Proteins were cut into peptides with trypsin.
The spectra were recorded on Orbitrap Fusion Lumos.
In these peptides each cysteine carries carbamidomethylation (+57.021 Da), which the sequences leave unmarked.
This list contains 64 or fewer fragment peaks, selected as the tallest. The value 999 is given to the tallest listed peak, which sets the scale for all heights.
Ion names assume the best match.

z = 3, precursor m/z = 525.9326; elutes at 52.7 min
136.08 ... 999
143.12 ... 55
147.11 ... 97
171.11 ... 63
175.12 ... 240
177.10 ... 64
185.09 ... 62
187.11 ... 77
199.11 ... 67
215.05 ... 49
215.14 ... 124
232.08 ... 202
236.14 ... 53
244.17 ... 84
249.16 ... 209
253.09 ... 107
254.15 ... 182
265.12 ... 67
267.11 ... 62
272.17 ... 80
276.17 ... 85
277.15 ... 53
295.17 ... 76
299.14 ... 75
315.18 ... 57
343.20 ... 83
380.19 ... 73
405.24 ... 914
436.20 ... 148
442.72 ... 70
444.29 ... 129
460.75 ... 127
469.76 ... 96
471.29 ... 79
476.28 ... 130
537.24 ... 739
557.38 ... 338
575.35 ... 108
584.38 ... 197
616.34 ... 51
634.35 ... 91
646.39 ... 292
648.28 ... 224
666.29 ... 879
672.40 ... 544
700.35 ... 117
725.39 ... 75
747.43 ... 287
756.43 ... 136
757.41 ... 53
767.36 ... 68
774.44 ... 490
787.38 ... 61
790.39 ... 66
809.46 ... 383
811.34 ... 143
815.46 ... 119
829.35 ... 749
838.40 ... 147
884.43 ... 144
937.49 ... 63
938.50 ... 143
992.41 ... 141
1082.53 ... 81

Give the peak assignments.
136.08	immonium Y
175.12	y1
215.14	internal TL
276.17	y2
343.20	internal GTLA
436.20	y3
537.24	y4
584.38	b6
648.28	y5-H2O
666.29	y5
747.43	b7
811.34	y6-H2O
829.35	y6
992.41	y7

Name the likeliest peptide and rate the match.
#1 IKGTLAYYETCTR: 98%

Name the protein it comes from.
GH18 domain-containing protein (g.25228, A0A1B6GPN3, Cuerna arida), residues 9 to 21.